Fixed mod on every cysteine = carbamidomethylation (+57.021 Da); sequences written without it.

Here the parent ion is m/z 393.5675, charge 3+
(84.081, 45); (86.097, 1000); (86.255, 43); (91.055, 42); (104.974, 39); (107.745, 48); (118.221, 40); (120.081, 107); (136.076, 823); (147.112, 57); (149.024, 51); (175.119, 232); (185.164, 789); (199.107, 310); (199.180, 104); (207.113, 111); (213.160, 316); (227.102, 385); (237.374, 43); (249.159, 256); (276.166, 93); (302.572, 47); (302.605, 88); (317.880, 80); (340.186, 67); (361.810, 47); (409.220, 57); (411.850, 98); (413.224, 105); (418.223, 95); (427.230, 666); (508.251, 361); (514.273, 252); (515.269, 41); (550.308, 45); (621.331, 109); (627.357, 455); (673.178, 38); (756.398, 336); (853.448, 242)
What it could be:
1. VIIPELTHTR, 99%
Explained intensity: 67%
Protein: Cytochrome c oxidase polypeptide II (ASPBRDRAFT_49788, A0A1L9U1K8)
Residues: 8-17
Residues whose order the peaks leave open: V1-I2
Fragment ions:
* 175.12 = y1
* 276.17 = y2
* 413.22 = y3
* 207.11 = y3++
* 514.27 = y4
* 627.36 = y5
* 756.40 = y6
* 853.45 = y7
* 427.23 = y7++
* 213.16 = b2
* 418.22 = y7-H2O++
* 185.16 = a2
* 199.11 = internal-PE-CO
* 227.10 = internal-PE
* 340.19 = internal-IPE
* 86.10 = L/I immonium

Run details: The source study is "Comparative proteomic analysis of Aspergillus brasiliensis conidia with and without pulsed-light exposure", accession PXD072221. The sample comes from Aspergillus brasiliensis CBS 101740. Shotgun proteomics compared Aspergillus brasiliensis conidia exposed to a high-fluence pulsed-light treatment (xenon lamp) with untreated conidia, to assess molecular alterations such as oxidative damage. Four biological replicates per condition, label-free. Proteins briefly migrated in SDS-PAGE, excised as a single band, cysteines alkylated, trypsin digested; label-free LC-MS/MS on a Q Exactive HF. Conditions of this sample: strain: CBS 101740; material: conidia; treatment: untreated control; dose: 0 J/cm2. Proteins were subjected to digestion with trypsin. Note that the instrument was Q Exactive HF.